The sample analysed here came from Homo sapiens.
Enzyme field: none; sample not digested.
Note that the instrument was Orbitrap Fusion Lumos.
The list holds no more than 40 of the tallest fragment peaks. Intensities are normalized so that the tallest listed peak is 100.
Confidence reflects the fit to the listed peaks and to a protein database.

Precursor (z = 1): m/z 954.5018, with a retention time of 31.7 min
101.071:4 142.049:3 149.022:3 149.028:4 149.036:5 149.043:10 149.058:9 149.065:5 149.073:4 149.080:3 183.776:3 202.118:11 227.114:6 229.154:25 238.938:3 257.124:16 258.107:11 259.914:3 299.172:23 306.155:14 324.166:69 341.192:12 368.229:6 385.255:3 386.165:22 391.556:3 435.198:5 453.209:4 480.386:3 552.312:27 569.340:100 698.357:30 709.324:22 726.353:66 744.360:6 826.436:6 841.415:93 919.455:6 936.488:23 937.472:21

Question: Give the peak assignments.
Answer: a2 101.07 | y2 229.15 | b3 257.12 | QE internal 258.11 | PSR internal 341.19 | y3 385.26 | b4 386.17 | y5-NH3 552.31 | y5 569.34 | a7 698.36 | b7-NH3 709.32 | b7 726.35 | y7 826.44 | parent-H2O 936.49 | parent-NH3 937.47

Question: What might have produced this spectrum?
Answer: GAQEPSRPL
Confidence in the match: 99%

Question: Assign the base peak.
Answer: At m/z 569.340 the ion is y5, which denotes the last 5 residues (PSRPL), charge 1+.

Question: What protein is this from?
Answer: Tumor necrosis factor alpha-induced protein 2 (TNFAIP2, Q03169), residues 639 to 647.

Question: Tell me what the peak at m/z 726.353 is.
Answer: Peak m/z 726.353 -> b7: the first 7 residues (GAQEPSR), charge 1+.

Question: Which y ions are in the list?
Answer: y2, y3, y5 and y7.